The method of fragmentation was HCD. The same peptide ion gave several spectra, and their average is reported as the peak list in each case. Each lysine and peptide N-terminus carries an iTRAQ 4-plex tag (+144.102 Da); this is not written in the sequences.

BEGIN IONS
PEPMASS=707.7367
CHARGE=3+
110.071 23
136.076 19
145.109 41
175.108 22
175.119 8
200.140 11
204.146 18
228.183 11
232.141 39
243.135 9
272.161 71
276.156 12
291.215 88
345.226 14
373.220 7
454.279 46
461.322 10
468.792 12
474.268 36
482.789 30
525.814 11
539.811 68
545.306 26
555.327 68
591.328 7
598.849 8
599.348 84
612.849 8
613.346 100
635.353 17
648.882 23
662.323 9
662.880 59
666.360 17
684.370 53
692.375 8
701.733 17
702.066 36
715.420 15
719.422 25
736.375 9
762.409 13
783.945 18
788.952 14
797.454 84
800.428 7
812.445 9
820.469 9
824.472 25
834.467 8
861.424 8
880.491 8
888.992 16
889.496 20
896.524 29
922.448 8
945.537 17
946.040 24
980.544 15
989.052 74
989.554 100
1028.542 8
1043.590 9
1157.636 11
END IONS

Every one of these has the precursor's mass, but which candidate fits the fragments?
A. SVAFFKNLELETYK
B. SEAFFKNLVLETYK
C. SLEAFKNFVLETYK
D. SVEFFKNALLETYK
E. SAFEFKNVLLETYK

C = SLEAFKNFVLETYK.

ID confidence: 99%
Identified fragments: 136.08 = imm(Y), 145.11 = intact tag, 204.15 = a1, 232.14 = b1, 243.14 = int LE, 291.22 = y1, 345.23 = b2, 454.28 = y2, 474.27 = b3, 482.79 = b6(2+), 539.81 = b7(2+), 545.31 = b4, 555.33 = y3, 613.35 = b8(2+), 662.88 = b9(2+), 666.36 = y4-H2O, 684.37 = y4, 692.38 = b5, 701.73 = precursor-H2O(3+), 702.07 = precursor-NH3(3+), 715.42 = y9(2+), 719.42 = b10(2+), 783.95 = b11(2+), 788.95 = y10(2+), 797.45 = y5, 824.47 = y11(2+), 834.47 = b12(2+), 888.99 = y12(2+), 889.50 = y12(2+) iso1, 896.52 = y6, 945.54 = y13(2+), 946.04 = y13(2+) iso1, 1043.59 = y7, 1157.64 = y8